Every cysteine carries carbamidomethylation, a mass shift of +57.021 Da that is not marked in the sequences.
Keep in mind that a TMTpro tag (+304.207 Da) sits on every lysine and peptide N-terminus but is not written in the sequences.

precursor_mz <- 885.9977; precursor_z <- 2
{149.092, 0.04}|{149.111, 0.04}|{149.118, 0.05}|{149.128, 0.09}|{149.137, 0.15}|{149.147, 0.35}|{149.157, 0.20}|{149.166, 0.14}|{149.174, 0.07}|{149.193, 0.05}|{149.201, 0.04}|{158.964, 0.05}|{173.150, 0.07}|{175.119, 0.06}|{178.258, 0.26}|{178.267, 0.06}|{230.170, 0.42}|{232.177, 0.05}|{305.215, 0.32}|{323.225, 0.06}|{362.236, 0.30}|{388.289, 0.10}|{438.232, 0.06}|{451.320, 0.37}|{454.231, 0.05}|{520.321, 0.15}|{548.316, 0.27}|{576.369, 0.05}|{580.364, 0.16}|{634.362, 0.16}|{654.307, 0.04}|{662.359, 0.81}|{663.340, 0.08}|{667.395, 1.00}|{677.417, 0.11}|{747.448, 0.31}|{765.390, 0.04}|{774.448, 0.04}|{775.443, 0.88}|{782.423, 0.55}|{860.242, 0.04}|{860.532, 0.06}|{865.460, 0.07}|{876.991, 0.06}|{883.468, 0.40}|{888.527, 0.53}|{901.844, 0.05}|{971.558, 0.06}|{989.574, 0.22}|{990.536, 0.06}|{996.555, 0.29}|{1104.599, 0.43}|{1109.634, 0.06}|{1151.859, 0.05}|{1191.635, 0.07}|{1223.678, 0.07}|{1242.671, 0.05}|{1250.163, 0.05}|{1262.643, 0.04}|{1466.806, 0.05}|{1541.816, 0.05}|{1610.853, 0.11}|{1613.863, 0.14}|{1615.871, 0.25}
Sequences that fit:
- GWNILTN[+0.9840]SEK, 99%
PTMs: deamidation on N7 | Formula: C67[13C]14H129N15[15N]4O24 | Calculated monoisotopic mass: 1769.9809 Da | Precursor error: -0.0 ppm | Intensity explained: 67% | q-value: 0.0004 | Source protein: NADH-ubiquinone oxidoreductase 75 kDa subunit, mitochondrial (Ndufs1, Q91VD9) | Protein positions: 99-108 | Precursor neutral mass: 1769.981 Da | Residues whose order the peaks leave open: none
Matched peaks: 451.32: y1; 580.36: y2; 667.40: y3; 782.42: y4; 883.47: y5; 996.56: y6; 1109.63: y7; 1223.68: y8; 362.24: b1; 548.32: b2; 662.36: b3; 775.44: b4; 888.53: b5; 989.57: b6; 1104.60: b7; 1191.64: b8; 765.39: y4-NH3; 865.46: y5-H2O; 971.56: b6-H2O; 520.32: a2; 634.36: a3; 747.45: a4; 860.53: a5; 876.99: precursor-H2O^2; 305.22: whole tag

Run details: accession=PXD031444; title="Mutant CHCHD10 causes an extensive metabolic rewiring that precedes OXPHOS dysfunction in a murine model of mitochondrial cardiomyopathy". Species sampled: Mus musculus. Experimental condition: material: heart. The digestion used trypsin. Data were collected with HCD fragmentation on Orbitrap Fusion Lumos.